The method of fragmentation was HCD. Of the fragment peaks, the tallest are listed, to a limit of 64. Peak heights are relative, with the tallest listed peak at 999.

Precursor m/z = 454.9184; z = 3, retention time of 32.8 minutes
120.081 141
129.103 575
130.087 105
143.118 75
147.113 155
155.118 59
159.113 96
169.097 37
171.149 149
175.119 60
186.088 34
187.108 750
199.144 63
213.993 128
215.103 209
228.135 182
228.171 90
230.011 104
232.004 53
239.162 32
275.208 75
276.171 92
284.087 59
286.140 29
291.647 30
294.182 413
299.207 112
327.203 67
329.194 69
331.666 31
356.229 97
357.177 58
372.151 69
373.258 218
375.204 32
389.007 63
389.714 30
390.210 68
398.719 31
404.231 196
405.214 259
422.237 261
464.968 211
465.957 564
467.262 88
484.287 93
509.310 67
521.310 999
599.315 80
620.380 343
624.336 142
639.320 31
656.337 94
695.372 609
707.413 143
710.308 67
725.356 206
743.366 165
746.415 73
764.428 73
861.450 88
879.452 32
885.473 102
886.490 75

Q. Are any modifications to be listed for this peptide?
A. None.

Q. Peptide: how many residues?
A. Residue count: 13.

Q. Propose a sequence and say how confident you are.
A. KVAGQDGSVVQFK
Probability correct: 0.99
Other candidates: none

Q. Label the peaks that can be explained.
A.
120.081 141 imm. F
129.103 575 y1-H2O
130.087 105 y1-NH3
143.118 75 unassigned
147.113 155 y1
155.118 59 unassigned
159.113 96 int(SV-CO)
169.097 37 int(SV-H2O)
171.149 149 int(VV-CO)
175.119 60 unassigned
186.088 34 int(GQ)
187.108 750 int(SV)
199.144 63 int(VV)
213.993 128 unassigned
215.103 209 unassigned
228.135 182 int(VQ)
228.171 90 b2
230.011 104 unassigned
232.004 53 unassigned
239.162 32 unassigned
275.208 75 unassigned
276.171 92 y2-H2O
284.087 59 unassigned
286.140 29 unassigned
291.647 30 b6-NH3++
294.182 413 y2
299.207 112 b3
327.203 67 int(VVQ)
329.194 69 unassigned
331.666 31 unassigned
356.229 97 b4
357.177 58 unassigned
372.151 69 int(AGQD)
373.258 218 unassigned
375.204 32 int(VQF)
389.007 63 unassigned
389.714 30 unassigned
390.210 68 unassigned
398.719 31 unassigned
404.231 196 y3-H2O
405.214 259 y3-NH3
422.237 261 y3
464.968 211 unassigned
465.957 564 unassigned
467.262 88 b5-NH3
484.287 93 b5
509.310 67 unassigned
521.310 999 y4
599.315 80 b6
620.380 343 y5
624.336 142 unassigned
639.320 31 unassigned
656.337 94 b7
695.372 609 unassigned
707.413 143 y6
710.308 67 unassigned
725.356 206 b8-H2O
743.366 165 b8
746.415 73 y7-H2O
764.428 73 y7
861.450 88 y8-H2O
879.452 32 y8
885.473 102 unassigned
886.490 75 unassigned

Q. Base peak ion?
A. You are looking at y4 at m/z 521.310, which corresponds to the last 4 residues (VQFK), charge 1+.

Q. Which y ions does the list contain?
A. y1, y2, y3, y4, y5, y6, y7 and y8.

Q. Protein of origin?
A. Small ubiquitin-related modifier 3 (SUMO3, P55854), residues 20 to 32; the same sequence is also encoded elsewhere (other genes: 2).